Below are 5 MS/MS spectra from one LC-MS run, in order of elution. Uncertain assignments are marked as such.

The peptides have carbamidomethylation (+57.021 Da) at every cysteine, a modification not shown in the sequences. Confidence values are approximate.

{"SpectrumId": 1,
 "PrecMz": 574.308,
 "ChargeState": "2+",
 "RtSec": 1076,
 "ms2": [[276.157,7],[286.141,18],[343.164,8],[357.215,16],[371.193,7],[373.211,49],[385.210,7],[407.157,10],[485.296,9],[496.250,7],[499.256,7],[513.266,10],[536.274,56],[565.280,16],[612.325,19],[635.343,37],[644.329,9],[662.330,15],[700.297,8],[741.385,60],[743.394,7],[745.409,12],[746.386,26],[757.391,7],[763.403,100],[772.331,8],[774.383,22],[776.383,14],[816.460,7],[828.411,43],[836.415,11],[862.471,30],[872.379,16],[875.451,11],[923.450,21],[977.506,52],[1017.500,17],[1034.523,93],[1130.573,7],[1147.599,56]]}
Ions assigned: 276.16 (y2 +EK); 373.21 (y3 +P); 536.27 (y4 +Y); 635.34 (y5 +V); 763.40 (y6 +Q); 862.47 (y7 +V); 977.51 (y8 +D); 1034.52 (y9 +G); 286.14 (b3 +LGD); 385.21 (b4 +V); 513.27 (b5 +Q); 1017.50 (y9-NH3); 757.39 (b7-H2O); 357.22 (a4); 1147.60 (p); 343.16 (DVQ internal)
Suggested sequence: LGDVQVYPEK
P(correct): 0.99
Could also be: none in contention
Bonds covered: 8 of 9

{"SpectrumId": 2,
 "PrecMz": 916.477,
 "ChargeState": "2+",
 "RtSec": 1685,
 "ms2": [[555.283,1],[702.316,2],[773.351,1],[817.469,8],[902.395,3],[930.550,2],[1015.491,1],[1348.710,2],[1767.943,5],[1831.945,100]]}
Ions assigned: 817.47 (y7); 930.55 (y8 +L); 1348.71 (y12); 555.28 (b6); 702.32 (b7 +M(ox)); 773.35 (b8 +A); 902.40 (b9 +E); 1015.49 (b10 +L); 1831.95 (p)
Suggested sequence: (pyro)-QASTIAM(ox)AELPPTHPIR
P(correct): 0.90
Could also be: none in contention
Bonds covered: 6 of 16

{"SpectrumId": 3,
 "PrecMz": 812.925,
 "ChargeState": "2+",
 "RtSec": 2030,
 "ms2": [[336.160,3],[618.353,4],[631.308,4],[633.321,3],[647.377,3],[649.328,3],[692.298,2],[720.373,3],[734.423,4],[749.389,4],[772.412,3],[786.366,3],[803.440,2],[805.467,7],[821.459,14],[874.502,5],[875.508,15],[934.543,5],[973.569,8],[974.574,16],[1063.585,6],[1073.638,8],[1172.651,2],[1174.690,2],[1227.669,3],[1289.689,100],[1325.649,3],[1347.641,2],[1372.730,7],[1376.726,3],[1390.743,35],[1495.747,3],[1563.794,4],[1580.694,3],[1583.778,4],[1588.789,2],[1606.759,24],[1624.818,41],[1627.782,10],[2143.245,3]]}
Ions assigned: 734.42 (y6); 821.46 (y7 +S); 934.54 (y8 +I); 1063.59 (y9 +E); 1289.69 (y11 +PE); 1390.74 (y12 +T); 336.16 (b3 +SFT); 803.44 (y7-H2O); 1372.73 (y12-H2O); 786.37 (b7-H2O)
Suggested sequence: SFTPEEISSM(ox)VLLR
P(correct): 0.90
Could also be: none in contention
Bonds covered: 6 of 13

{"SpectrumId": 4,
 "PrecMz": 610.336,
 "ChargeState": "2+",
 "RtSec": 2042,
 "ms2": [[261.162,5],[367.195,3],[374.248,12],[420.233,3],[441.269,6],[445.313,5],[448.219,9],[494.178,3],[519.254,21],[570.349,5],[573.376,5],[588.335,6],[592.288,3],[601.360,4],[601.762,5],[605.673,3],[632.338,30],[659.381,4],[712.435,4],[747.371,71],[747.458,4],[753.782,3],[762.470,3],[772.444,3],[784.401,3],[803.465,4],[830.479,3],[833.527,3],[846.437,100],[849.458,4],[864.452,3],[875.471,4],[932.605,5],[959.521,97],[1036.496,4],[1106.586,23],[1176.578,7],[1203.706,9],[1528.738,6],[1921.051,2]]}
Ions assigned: 448.22 (y4); 519.25 (y5 +A); 632.34 (y6 +L); 747.37 (y7 +D); 846.44 (y8 +V); 959.52 (y9 +L); 1106.59 (y10 +F); 261.16 (b2 +LF); 374.25 (b3 +L); 588.34 (b5 +VD)
Suggested sequence: LFLVDLAGSER
P(correct): 0.99
Could also be: none in contention
Bonds covered: 7 of 10

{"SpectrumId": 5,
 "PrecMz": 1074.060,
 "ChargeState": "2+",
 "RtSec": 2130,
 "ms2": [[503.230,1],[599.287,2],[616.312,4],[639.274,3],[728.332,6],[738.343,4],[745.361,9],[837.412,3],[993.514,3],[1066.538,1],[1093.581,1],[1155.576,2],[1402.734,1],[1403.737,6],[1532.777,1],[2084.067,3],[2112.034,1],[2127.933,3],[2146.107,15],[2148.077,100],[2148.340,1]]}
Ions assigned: 1402.73 (y13); 503.23 (b5); 616.31 (b6 +L); 745.36 (b7 +E); 1155.58 (b11); 599.29 (b6-NH3); 728.33 (b7-NH3)
Suggested sequence: GM(ox)ALNLEPDVVGVVVFSNDR
P(correct): 0.60
Could also be: none in contention

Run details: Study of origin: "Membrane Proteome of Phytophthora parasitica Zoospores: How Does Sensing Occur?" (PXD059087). Organism of origin: Phytophthora nicotianae. Sample details: material: zoospore flagella membrane fraction; time: zoospore stage; medium: V8 liquid medium, then 2% water agar for 7 days, zoospores released in water; extract: membrane-enriched (Mem-PER), SDS-PAGE gel band in-gel tryptic digest. The digest was prepared with trypsin. Instrument of acquisition: timsTOF Pro.